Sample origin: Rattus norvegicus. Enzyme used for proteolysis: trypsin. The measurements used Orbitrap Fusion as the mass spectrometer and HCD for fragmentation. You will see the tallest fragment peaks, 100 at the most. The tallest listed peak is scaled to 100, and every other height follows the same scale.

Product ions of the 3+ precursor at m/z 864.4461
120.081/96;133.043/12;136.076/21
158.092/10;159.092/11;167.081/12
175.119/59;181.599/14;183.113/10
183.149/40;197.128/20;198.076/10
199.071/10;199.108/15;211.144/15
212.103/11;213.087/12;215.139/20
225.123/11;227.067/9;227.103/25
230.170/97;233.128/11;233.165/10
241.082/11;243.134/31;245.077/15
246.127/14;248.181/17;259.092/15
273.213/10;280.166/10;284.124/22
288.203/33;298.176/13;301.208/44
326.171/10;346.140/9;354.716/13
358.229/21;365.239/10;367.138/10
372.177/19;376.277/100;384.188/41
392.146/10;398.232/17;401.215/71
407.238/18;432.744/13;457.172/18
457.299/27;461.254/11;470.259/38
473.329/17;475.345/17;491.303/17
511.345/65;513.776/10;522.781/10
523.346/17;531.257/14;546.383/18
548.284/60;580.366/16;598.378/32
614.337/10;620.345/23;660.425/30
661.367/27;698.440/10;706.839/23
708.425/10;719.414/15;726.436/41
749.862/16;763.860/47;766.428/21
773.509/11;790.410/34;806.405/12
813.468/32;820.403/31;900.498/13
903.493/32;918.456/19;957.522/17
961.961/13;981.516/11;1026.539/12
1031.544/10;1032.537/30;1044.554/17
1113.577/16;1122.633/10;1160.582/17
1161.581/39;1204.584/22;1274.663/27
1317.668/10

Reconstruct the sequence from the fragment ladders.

Precursor m/z = 864.4461, charge = 3+, neutral mass = 2590.316 Da.

Reading from the C-terminal end, the y series starts at water plus a proton (19.018):
y1 175.119: +156.101 = R
y3 401.215: +226.096 = a gap that could be E + P
y4 548.284: +147.069 = F
y5 661.367: +113.083 = L/I
y6 790.410: +129.043 = E
y7 903.493: +113.083 = L/I
y8 1032.537: +129.044 = E
y9 1161.581: +129.044 = E
y10 1274.663: +113.082 = L/I
Delta mass, final y ion to intact peptide (MH+): 1316.66 = a gap that this step does not resolve

b ions read from the N-terminal end; the starting point is a proton (1.007):
b1 301.208: +300.201 = A with the terminal +229.16
b3 511.345: +210.137 = a gap that could be L/I + P
b4 598.378: +87.033 = S
b5 726.436: +128.058 = Q
b6 813.468: +87.032 = S
b7 900.498: +87.030 = S
b8 957.522: +57.024 = G
b9 1044.554: +87.032 = S
b10 1204.584: +160.030 = C(+57.02)
b11 1317.668: +113.084 = L/I

Partial sequence: [TMT6plex]-A(210.137 Da)SQSSGSC[Carbamidomethyl]LLEELELF(226.096 Da)R. L = Leu or Ile.

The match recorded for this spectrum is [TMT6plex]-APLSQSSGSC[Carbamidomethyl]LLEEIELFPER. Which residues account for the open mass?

Gap 210.137 -> PL (210.137)
Gap 226.096 -> PE (226.095)
The peptide's calculated mass is 2590.315 Da.

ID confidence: 99%
Matched peaks: y1+ = 175.12; y3+ = 401.22; y4+ = 548.28; y5+ = 661.37; y6+ = 790.41; y7+ = 903.49; y8+ = 1032.54; y9+ = 1161.58; y10+ = 1274.66; b1+ = 301.21; b3+ = 511.35; b4+ = 598.38; b5+ = 726.44; b6+ = 813.47; b7+ = 900.50; b8+ = 957.52; b9+ = 1044.55; b10+ = 1204.58; b11+ = 1317.67; y1-NH3+ = 158.09; y3-NH3+ = 384.19; y4-NH3+ = 531.26; b4-H2O+ = 580.37; b5-H2O+ = 708.43; b9-H2O+ = 1026.54; a1+ = 273.21; a5+ = 698.44; PLS-H2O internal = 280.17; PLS internal = 298.18; LEE internal = 372.18; immonium F = 120.08; immonium C(cam) = 133.04; tag ion = 230.17